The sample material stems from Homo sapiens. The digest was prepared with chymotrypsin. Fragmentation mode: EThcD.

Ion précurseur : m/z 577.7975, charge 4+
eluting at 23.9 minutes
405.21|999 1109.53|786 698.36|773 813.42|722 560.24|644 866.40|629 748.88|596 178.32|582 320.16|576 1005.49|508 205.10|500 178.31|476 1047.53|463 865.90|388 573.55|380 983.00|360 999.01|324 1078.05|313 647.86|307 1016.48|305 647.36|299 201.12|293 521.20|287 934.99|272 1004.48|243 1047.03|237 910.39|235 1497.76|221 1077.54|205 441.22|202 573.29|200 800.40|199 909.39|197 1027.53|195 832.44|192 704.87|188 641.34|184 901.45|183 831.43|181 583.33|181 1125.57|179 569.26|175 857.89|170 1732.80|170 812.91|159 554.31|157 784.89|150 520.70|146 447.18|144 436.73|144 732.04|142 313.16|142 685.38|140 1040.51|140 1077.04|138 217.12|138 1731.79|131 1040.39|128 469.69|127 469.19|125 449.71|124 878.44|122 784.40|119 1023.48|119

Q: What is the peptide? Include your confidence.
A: HTGQISTARPVQDTDSPRQTL - 99%

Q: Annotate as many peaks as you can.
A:
| m/z | ion |
|---|---|
| 201.12 | internal IS |
| 313.16 | c3 |
| 441.22 | c4 |
| 554.31 | c5 |
| 573.29 | parent-H2O^4 |
| 573.55 | parent-NH3^4 |
| 583.33 | c11^2 |
| 641.34 | c6 |
| 647.36 | c12^2 |
| 647.86 | c12^2+i |
| 685.38 | z6 |
| 698.36 | c19^3 |
| 704.87 | c13^2 |
| 732.04 | c20^3 |
| 748.88 | z13^2 |
| 784.40 | z14^2 |
| 800.40 | z7 |
| 812.91 | c15^2 |
| 813.42 | c8 |
| 878.44 | z16^2 |
| 901.45 | z8 |
| 934.99 | z17^2 |
| 983.00 | c18^2 |
| 999.01 | z18^2 |
| 1016.48 | z9 |
| 1027.53 | z19^2 |
| 1047.03 | c19^2 |
| 1047.53 | c19^2+i |
| 1077.54 | y20-NH3^2 |
| 1078.05 | z20^2 |
| 1497.76 | z13+H |

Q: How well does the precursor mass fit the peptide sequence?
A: Calc. m/z 577.7965, error +1.8 ppm.

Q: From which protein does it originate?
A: Protocadherin gamma-C3 (PCDHGC3, Q9UN70), residues 624 to 644.